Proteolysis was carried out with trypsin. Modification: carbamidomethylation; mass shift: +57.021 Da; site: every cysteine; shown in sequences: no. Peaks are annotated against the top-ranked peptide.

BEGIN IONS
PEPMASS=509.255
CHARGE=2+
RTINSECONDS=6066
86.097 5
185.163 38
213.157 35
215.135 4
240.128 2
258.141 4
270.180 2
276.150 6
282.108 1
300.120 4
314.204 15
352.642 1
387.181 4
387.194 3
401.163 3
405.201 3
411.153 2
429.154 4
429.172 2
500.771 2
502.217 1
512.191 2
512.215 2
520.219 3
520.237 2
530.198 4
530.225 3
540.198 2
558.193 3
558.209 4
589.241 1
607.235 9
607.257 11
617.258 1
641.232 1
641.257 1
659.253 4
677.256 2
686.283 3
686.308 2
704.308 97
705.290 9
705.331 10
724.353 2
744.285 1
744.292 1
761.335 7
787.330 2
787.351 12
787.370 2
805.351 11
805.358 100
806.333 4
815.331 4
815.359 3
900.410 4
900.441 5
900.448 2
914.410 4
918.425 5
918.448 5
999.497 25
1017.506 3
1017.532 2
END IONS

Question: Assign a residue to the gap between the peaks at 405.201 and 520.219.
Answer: Peak-to-peak difference 115.018; matches aspartate (D), residue mass 115.027.

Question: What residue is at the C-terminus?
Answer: Lysine (K).

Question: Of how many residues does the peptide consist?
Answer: Its length is 9 residues.

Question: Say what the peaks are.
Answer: {"y3": 405.20, "y4": 520.22, "y5": 607.26, "y6": 704.31, "y7": 805.36, "y8": 918.45, "b2": 213.16, "b3": 314.20, "y2-H2O": 258.14, "y3-H2O": 387.18, "y4-H2O": 502.22, "y5-H2O": 589.24, "y6-H2O": 686.31, "y7-H2O": 787.35, "y8-H2O": 900.44, "b7-H2O": 724.35, "a2": 185.16, "precursor": 1017.51, "internal PSD-H2O": 282.11, "internal PSD": 300.12, "Imm-L/I": 86.10}

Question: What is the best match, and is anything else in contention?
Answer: VLTPSDEEK
ID confidence: 99%

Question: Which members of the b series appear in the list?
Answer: b2 and b3.

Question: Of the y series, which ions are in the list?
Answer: y3, y4, y5, y6, y7 and y8.